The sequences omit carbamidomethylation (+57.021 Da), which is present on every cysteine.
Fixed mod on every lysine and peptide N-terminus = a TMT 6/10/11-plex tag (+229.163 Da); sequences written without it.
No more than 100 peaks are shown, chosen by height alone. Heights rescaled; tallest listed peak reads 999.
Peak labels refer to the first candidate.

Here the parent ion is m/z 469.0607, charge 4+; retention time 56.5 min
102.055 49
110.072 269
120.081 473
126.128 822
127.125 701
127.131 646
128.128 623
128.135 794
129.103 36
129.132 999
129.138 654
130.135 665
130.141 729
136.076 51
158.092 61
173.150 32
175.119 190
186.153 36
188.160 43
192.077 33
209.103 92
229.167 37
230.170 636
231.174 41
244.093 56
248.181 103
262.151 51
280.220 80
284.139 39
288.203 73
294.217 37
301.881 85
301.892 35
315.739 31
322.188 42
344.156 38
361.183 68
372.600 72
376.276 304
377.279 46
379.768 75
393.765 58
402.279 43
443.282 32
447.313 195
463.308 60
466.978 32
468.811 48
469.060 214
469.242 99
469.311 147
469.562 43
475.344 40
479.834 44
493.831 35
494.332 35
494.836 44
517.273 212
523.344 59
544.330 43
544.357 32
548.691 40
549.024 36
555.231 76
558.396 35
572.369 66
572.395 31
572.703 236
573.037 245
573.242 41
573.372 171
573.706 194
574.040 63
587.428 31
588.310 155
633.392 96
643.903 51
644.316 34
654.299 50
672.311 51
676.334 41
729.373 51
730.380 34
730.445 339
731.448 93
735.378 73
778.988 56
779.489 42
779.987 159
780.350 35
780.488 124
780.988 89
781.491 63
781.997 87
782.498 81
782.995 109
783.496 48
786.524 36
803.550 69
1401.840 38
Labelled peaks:
126.128  tag reporter
127.125  tag reporter
127.131  tag reporter
128.128  tag reporter
128.135  tag reporter
129.132  tag reporter
129.138  tag reporter
130.135  tag reporter
130.141  tag reporter
230.170  whole tag
231.174  whole tag isotope
294.217  b1(2+)
376.276  y1
377.279  y1 isotope
393.765  b3(2+)
447.313  y2
469.060  prec(4+)
469.311  prec(4+) isotope
469.562  prec(4+) 2nd isotope
544.357  y5(2+)
572.395  b4(2+)
587.428  b1
633.392  y3
643.903  y7(2+)
730.445  y4
731.448  y4 isotope
786.524  b3
Peptide matches:
* KAQKPWAK (0.99)
Calculated monoisotopic mass: 1872.2121 Da | Precursor mass error: +0.9 ppm | Share of listed intensity explained: 61% | Backbone bonds with an ion: 6 of 7 | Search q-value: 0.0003 | Measured neutral mass: 1872.214 Da

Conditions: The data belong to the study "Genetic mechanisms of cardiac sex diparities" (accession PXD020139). The sample originates from Mus musculus. Sample details: material: heart; mixed conditions: sexes and strains or genotypes in one TMT set; fraction: 3. Proteolysis: trypsin. Fragmentation by HCD; spectra measured on Q Exactive HF.